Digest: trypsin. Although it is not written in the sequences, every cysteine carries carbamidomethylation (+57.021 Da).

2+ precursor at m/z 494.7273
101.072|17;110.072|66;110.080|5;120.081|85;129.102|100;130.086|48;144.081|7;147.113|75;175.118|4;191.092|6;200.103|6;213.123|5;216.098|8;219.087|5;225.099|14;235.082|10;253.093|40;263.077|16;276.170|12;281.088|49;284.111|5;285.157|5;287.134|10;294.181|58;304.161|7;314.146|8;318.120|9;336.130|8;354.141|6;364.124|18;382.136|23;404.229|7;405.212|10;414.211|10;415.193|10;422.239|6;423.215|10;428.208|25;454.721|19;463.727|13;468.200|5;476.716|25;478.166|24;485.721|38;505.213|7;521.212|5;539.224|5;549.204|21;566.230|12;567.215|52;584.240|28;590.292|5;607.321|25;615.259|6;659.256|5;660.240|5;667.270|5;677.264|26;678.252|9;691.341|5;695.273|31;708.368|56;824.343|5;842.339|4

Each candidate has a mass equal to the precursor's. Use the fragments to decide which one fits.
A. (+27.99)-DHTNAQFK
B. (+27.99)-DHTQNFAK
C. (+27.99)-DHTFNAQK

A

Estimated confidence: fairly confident
What each peak is:
* 147.11 = y1
* 294.18 = y2
* 422.24 = y3
* 607.32 = y5
* 304.16 = y5^2
* 708.37 = y6
* 423.22 = y7^2
* 281.09 = b2
* 382.14 = b3
* 567.22 = b5
* 284.11 = b5^2
* 695.27 = b6
* 842.34 = b7
* 129.10 = y1-H2O
* 130.09 = y1-NH3
* 276.17 = y2-H2O
* 404.23 = y3-H2O
* 405.21 = y3-NH3
* 590.29 = y5-NH3
* 691.34 = y6-NH3
* 414.21 = y7-H2O^2
* 263.08 = b2-H2O
* 364.12 = b3-H2O
* 478.17 = b4-H2O
* 549.20 = b5-H2O
* 677.26 = b6-H2O
* 678.25 = b6-NH3
* 253.09 = a2
* 354.14 = a3
* 539.22 = a5
* 485.72 = parent-H2O^2
* 200.10 = int(AQ)
* 216.10 = int(TN)
* 287.13 = int(TNA)
* 314.15 = int(NAQ)
* 415.19 = int(TNAQ)
* 101.07 = Q immonium
* 110.07 = H immonium
* 120.08 = F immonium